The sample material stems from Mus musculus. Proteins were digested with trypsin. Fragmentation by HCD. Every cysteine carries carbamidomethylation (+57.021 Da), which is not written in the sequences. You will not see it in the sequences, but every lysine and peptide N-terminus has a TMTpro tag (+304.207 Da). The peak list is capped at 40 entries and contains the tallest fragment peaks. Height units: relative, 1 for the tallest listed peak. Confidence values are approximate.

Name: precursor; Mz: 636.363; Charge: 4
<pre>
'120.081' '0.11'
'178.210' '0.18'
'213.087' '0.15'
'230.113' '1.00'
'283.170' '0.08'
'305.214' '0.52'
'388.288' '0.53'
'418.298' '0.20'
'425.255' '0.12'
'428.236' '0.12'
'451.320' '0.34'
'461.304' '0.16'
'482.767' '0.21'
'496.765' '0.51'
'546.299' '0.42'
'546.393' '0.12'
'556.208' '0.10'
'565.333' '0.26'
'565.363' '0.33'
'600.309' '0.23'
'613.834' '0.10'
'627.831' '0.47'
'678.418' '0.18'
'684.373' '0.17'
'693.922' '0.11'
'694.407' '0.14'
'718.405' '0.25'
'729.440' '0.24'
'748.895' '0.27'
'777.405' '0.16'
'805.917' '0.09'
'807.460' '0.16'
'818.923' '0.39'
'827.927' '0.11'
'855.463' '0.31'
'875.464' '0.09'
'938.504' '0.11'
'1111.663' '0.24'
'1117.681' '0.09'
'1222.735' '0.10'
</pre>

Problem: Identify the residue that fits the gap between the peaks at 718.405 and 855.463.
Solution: The interval measures 137.058 and matches histidine (H), residue mass 137.059.

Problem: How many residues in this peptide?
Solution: The peptide has 17 residues.

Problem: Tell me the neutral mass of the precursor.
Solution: In daltons, 2541.423, from (m/z − 1.00728) × 4.

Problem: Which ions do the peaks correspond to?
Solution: y2 +PN at 230.113 | b4 at 718.405 | b5 +H at 855.463 | b5 2+ at 428.236 | b6 2+ +H at 496.765 | b7 2+ +V at 546.299 | b8 2+ +Y at 627.831 | b9 2+ +L at 684.373 | b10 2+ +E at 748.895 | b11 2+ +G at 777.405 | b12 2+ +T at 827.927 | y2-NH3 at 213.087 | b12-H2O 2+ at 818.923 | b13-H2O 2+ at 875.464 | internal-LK at 546.393 | intact tag at 305.214

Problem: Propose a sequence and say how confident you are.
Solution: ALNDHHVYLEGTLLKPN
ID confidence: almost certain

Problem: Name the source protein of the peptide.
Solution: Fructose-bisphosphate aldolase B (Aldob, Q91Y97), residues 216 to 232.

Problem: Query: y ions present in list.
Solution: y2.

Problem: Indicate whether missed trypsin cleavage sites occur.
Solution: There are none.